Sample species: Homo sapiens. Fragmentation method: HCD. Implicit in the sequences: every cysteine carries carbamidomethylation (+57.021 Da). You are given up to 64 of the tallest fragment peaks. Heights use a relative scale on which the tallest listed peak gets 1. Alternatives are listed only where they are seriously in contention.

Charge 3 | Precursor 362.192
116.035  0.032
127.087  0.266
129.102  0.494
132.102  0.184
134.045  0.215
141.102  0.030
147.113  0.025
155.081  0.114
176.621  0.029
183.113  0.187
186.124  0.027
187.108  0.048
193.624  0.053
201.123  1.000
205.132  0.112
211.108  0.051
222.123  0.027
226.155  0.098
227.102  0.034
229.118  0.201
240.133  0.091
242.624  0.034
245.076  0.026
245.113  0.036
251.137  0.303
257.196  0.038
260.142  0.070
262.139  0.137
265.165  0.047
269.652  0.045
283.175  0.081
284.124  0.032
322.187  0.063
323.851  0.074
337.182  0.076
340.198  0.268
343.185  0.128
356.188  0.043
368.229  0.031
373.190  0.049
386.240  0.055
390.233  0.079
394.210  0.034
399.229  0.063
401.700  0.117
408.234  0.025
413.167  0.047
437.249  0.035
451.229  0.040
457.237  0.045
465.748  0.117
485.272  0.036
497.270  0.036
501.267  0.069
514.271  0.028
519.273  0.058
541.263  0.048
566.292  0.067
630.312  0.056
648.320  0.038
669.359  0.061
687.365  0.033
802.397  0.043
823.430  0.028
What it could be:
1. GPKGPEEKKD [99%]
Theoretical neutral mass: 1083.5560 Da
Source protein: Heterogeneous nuclear ribonucleoprotein U (HNRNPU, Q00839)
Residues: 487-496
Taxon: Homo sapiens
Order not shown by the fragments: none
Explained peaks: y(1)-H2O = 116.035, a(2) = 127.087, y(1) = 134.045, b(2) = 155.081, KG internal = 186.124, y(3)-NH3 2+ = 187.108, PK internal = 226.155, PE internal = 227.102, y(2)-NH3 = 245.113, y(4)-H2O 2+ = 251.137, KK internal = 257.196, y(4) 2+ = 260.142, y(2) = 262.139, b(3)-H2O = 265.165, b(3) = 283.175, GPE internal = 284.124, b(4)-H2O = 322.187, b(4) = 340.198, y(9) 3+ = 343.185, p-H2O 3+ = 356.188, EKK-H2O internal = 368.229, y(6) 2+ = 373.190, EKK internal = 386.240, y(3) = 390.233, y(7) 2+ = 401.700, GPEE internal = 413.167, b(5) = 437.249, y(8)-NH3 2+ = 457.237, y(8) 2+ = 465.748, y(4)-H2O = 501.267, y(9) 2+ = 514.271, y(4) = 519.273, b(6) = 566.292, y(5)-H2O = 630.312, y(5) = 648.320, y(7) = 802.397, b(8) = 823.430